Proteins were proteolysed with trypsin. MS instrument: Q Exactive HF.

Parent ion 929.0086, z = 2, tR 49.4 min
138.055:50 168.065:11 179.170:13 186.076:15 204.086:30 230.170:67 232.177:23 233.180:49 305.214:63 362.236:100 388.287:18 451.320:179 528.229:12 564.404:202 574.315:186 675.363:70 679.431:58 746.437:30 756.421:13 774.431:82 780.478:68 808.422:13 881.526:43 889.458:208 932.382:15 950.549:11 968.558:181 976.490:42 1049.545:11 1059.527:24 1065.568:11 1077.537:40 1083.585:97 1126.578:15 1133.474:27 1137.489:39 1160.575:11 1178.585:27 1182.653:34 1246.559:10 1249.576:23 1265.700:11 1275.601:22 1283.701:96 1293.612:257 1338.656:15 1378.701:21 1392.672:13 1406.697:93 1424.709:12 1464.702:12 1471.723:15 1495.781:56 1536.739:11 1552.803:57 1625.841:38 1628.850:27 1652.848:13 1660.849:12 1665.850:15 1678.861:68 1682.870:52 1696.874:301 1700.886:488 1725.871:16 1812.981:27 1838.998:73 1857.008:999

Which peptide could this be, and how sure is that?
[+304.2071]-GPDTVDSTTDIK[+304.2071]
Est. probability: 99%

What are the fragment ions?
  451.32 y1
  564.40 y2
  679.43 y3
  780.48 y4
  881.53 y5
  968.56 y6
  1083.59 y7
  1182.65 y8
  1283.70 y9
  1495.78 y11
  362.24 b1
  574.32 b3
  675.36 b4
  774.43 b5
  889.46 b6
  976.49 b7
  1077.54 b8
  1178.59 b9
  1293.61 b10
  1406.70 b11
  950.55 y6-H2O
  1065.57 y7-H2O
  1265.70 y9-H2O
  756.42 b5-H2O
  1059.53 b8-H2O
  1160.58 b9-H2O
  1275.60 b10-H2O
  746.44 a5
  1049.55 a8
  1378.70 a11
  1857.01 parent
  528.23 int PDTVD
  305.21 whole tag

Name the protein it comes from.
Lysosome-associated membrane glycoprotein 1 (Lamp1, P14562), residues 130 to 141.

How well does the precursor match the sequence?
The theoretical m/z is 929.0085, which gives an error of +0.1 ppm.